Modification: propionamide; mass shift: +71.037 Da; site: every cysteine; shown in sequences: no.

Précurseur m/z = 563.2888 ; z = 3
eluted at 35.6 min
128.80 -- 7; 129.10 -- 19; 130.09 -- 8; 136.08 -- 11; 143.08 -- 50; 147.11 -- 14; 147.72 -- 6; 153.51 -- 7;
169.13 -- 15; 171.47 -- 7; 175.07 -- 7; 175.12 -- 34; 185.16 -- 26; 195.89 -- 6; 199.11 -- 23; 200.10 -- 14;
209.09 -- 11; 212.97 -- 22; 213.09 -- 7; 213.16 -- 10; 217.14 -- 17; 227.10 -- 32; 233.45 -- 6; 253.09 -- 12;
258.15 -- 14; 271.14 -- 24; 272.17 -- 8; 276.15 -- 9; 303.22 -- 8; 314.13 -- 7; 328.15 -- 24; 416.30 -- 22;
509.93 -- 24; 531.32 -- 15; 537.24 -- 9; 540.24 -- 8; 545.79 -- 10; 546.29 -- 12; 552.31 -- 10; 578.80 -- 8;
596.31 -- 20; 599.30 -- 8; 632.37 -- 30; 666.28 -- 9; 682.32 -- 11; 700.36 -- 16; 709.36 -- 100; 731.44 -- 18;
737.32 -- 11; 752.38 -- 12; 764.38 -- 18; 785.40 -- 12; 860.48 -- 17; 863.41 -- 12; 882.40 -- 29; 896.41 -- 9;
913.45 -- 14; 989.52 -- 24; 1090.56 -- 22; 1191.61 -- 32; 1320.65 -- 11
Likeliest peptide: AAQPETTEEVTDLKR
Est. probability: 99%
Alternatives: n/a
Formula: C70H118N20O28; Backbone bonds with an ion: 13 of 14; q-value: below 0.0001; Protein match: Shootin-1 (SHTN1, A0A3Q1MCX8); Location: 394-408; Taxon: Bos taurus; Measured neutral mass: 1686.845 Da
Peak annotations: 143.08 b2+ | 175.12 y1+ | 199.11 int PE-CO | 200.10 int AQ | 209.09 int PE-H2O | 227.10 int PE | 271.14 b3+ | 303.22 y2+ | 328.15 int PET | 416.30 y3+ | 531.32 y4+ | 545.79 y9++ | 546.29 y9++ M+1 | 596.31 y10++ | 632.37 y5+ | 700.36 y12-H2O++ | 709.36 y12++ | 731.44 y6+ | 764.38 y13-H2O++ | 860.48 y7+ | 989.52 y8+ | 1090.56 y9+ | 1191.61 y10+ | 1320.65 y11+
Further peaks fit a co-eluting peptide: GHENVEAAQAEYIEK (3+), giving 147.11 y1+ | 276.15 y2+ | 537.24 b5+ | 666.28 b6+ | 737.32 b7+ | 752.38 y6+

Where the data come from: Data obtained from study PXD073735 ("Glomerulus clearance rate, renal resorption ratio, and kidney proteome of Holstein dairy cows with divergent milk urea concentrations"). The specimen is from Bos taurus. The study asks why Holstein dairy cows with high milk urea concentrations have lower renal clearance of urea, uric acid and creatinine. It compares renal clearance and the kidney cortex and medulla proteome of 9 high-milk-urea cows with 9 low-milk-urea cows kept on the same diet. Recorded for this sample: strain: German Holstein; material: kidney cortex and medulla; medium: total mixed ration, 15% crude protein. The digest was prepared with trypsin. The mass spectrometer used for acquisition was Q Exactive HF.